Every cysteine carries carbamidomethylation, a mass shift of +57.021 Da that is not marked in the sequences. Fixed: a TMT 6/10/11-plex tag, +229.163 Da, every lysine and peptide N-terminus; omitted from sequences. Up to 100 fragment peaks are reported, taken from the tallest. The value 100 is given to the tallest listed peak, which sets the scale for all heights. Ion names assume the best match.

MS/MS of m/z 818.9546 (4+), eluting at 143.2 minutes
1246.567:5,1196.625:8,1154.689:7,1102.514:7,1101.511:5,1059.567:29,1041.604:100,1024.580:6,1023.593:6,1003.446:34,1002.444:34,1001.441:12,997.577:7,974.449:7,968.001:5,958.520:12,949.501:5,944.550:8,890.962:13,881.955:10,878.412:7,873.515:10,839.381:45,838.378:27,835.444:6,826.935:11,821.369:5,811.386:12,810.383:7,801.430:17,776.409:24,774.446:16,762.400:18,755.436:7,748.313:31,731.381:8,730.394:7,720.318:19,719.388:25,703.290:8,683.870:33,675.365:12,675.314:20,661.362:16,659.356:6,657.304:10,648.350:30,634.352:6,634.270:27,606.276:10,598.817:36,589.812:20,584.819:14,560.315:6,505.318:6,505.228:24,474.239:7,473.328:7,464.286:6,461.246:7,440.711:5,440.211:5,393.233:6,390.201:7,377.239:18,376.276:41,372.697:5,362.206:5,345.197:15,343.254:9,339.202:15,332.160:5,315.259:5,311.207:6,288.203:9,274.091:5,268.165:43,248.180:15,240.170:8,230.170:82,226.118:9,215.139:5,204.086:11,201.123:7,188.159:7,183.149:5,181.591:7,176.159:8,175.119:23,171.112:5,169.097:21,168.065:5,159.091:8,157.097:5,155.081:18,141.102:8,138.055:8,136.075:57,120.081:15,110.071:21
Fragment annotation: 175.12 = y1+ +R; 461.25 = y4+ +TAN; 560.32 = y5+ +V; 661.36 = y6+ +T; 774.45 = y7+ +I; 873.52 = y8+ +V; 944.55 = y9+ +A; 1041.60 = y10+ +P; 1154.69 = y11+ +I; 377.24 = b1+ +F; 675.37 = b4+ +PSN; 762.40 = b5+ +S; 958.52 = b7+ +PV; 1059.57 = b8+ +T; 1196.63 = b9+ +H; 598.82 = b9++; 648.35 = b10++ +V; 683.87 = b11++ +A; 719.39 = b12++ +A; 776.41 = b13++ +N; 826.94 = b14++ +T; 890.96 = b15++ +Q; 968.00 = b17++ +PG; 1023.59 = y10-H2O+; 1024.58 = y10-NH3+; 589.81 = b9-H2O++; 881.96 = b15-H2O++; 268.17 = int. PGL; 339.20 = int. PGLA; 110.07 = immonium H; 120.08 = immonium F; 230.17 = cleaved tag
Sequence: FPSNSPVTHVAANTQPGLAIPAVITVTANR (prob. 99%)
Error: +0.4 ppm | Cleavages seen: 22 of 29 | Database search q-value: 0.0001 | Protein match: Lipopolysaccharide-responsive and beige-like anchor protein (LRBA, A0A0B8RTI4) | Residues the ladder does not order: P2-N4, P6-V7, P16-G17, L18-A19, T27-N29

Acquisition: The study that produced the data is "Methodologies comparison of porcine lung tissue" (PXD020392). Organism(s): Sus scrofa domesticus. Proteins were subjected to digestion with trypsin. Spectra from Orbitrap Fusion Lumos, fragmentation method HCD.